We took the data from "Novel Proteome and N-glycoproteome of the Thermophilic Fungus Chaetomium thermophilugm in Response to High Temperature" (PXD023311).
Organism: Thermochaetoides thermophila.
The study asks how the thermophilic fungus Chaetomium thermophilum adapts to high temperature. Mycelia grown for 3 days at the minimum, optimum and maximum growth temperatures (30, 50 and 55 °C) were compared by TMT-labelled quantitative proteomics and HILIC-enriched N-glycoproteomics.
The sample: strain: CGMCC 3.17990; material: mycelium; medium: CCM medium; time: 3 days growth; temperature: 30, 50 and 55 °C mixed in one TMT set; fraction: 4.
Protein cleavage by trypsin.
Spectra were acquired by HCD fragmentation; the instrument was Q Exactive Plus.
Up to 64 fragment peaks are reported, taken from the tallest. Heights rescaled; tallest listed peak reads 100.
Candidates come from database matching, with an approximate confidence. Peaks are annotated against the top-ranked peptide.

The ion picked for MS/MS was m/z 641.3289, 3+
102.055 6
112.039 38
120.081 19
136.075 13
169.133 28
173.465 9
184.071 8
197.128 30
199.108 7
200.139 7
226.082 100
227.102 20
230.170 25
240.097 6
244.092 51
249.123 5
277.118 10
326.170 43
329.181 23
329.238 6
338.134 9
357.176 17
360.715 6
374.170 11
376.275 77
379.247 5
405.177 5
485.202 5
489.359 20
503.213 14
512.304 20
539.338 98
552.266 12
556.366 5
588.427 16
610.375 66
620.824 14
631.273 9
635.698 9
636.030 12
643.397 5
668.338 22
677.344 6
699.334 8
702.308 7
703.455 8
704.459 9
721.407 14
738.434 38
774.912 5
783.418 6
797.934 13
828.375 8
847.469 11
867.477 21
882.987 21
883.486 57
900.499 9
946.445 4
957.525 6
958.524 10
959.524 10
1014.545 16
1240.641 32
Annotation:
102.055	a(1)
120.081	Imm-F
136.075	Imm-Y
169.133	int. PV-CO
197.128	int. PV
199.108	int. EP-CO
226.082	b(2)-H2O
227.102	int. EP
230.170	tag ion
244.092	b(2)
249.123	int. EF-CO
277.118	int. EF
326.170	int. PVE
329.181	a(3)
357.176	b(3)
374.170	int. PEF
376.275	y(1)
405.177	int. FEQ
503.213	int. EPEF
539.338	y(2)
552.266	int. PVEPE
610.375	y(3)
620.824	y(8) 2+
631.273	int. PEFEQ
699.334	int. PVEPEF
702.308	int. PEFEQA
721.407	y(4)-NH3
738.434	y(4)
867.477	y(5)
1014.545	y(6)
1240.641	y(8)
Possible sequences:
1) [+42.0106]-SNLPVEPEFEQAYK[+229.1629] | 99%
Mods: acetylation on the N-terminus and a TMT 6/10/11-plex tag on K14
Formula: C85[13C]4H133N18[15N]O28
Calculated monoisotopic mass: 1920.9672 Da
Backbone bonds with an ion: 9 of 13
From protein: Glutamate dehydrogenase (CTHT_0027970, G0S7F6)
Taxon: Chaetomium thermophilum
Neutral mass: 1920.965 Da